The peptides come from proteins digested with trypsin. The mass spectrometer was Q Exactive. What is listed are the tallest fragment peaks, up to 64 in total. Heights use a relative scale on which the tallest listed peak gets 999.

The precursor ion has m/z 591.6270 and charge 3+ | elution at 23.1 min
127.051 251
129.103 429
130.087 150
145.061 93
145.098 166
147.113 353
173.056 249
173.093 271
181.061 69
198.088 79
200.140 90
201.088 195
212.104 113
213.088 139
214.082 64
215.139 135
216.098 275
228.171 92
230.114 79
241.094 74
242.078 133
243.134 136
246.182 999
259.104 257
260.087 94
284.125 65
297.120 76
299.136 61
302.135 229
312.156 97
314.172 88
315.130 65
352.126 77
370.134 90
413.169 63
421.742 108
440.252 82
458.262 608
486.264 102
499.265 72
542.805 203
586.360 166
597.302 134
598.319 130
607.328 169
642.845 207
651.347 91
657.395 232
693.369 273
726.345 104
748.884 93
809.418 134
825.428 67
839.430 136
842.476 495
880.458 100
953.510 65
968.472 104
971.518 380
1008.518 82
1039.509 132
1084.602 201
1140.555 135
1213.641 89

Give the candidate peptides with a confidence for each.
  GDSQTAELEGQAKPDVK (very high)

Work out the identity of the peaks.
129.103 y1-H2O | 130.087 y1-NH3 | 145.061 a2 | 145.098 TA-CO internal | 147.113 y1 | 173.056 b2 | 173.093 TA internal | 198.088 SQ-H2O internal | 200.140 AK internal | 201.088 AE internal | 212.104 QT-H2O internal | 213.088 PD internal | 215.139 EL-CO internal | 216.098 SQ internal | 228.171 y2-H2O | 230.114 QT internal | 242.078 b3-H2O | 243.134 EL internal | 246.182 y2 | 260.087 b3 | 284.125 TAE-H2O internal | 297.120 EGQ-H2O internal | 302.135 TAE internal | 312.156 PDV internal | 314.172 AEL internal | 315.130 EGQ internal | 370.134 b4-H2O | 421.742 y8(2+) | 440.252 y4-H2O | 458.262 y4 | 486.264 y9(2+) | 542.805 y10(2+) | 586.360 y5 | 598.319 y11-H2O(2+) | 607.328 y11(2+) | 642.845 y12(2+) | 657.395 y6 | 693.369 y13(2+) | 748.884 y14-NH3(2+) | 842.476 y8 | 953.510 y9-H2O | 971.518 y9 | 1084.602 y10 | 1213.641 y11

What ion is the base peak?
What appears at m/z 246.182 is y2, namely the last 2 residues (VK), charge 1+.

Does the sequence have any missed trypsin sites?
No missed sites.

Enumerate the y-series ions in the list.
y1, y2, y4, y5, y6, y8, y9, y10, y11, y12 and y13.